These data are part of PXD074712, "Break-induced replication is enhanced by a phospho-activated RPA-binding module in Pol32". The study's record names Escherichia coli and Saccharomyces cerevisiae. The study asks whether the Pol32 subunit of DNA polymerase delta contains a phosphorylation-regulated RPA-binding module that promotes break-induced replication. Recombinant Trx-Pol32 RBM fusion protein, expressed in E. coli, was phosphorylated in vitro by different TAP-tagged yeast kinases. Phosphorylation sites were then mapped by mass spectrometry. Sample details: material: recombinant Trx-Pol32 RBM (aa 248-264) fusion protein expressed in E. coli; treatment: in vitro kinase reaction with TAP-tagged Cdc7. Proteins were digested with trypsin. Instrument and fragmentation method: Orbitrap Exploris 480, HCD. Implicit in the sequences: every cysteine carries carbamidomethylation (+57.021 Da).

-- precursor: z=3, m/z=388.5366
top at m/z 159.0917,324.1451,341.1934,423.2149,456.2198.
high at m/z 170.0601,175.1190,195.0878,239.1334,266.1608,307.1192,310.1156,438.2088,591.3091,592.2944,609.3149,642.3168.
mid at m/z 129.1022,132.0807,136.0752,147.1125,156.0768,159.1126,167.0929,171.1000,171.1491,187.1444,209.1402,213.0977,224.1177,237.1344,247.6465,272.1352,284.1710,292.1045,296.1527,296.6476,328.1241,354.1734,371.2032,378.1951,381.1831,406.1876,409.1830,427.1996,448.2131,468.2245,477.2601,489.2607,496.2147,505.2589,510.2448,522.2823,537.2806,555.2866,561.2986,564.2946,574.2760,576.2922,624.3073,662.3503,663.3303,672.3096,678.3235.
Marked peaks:
ion	m/z
y1	147.1125
y2	284.1710
y3	341.1934
y3^2+	171.1000
y4	456.2198
y5	555.2866
y6	642.3168
y9^2+	489.2607
b2	324.1451
b3	423.2149
b4	522.2823
b5	609.3149
y1-H2O	129.1022
y2-H2O	266.1608
y4-H2O	438.2088
y5-H2O	537.2806
y6-H2O	624.3073
b5-H2O	591.3091
a2	296.1527
GH-CO internal	167.0929
GH internal	195.0878
HV-CO internal	209.1402
HV internal	237.1344
DGH internal	310.1156
VDGH internal	409.1830
imm W	159.0917
Peptide call: WHVVSVDGHK
Estimated confidence: near certain, 99%
Modified residues: none
Molecular formula: C53H78N16O14
Calculated monoisotopic mass: 1162.5883 Da
Explained intensity: 59%
From protein: Protein YobA (yobA, P0AA57)
Protein positions: 105-114
Protein's organism: Escherichia coli
Measured neutral mass: 1162.588 Da
Specificity: one end was not made by the enzyme
Residues whose order the peaks leave open: none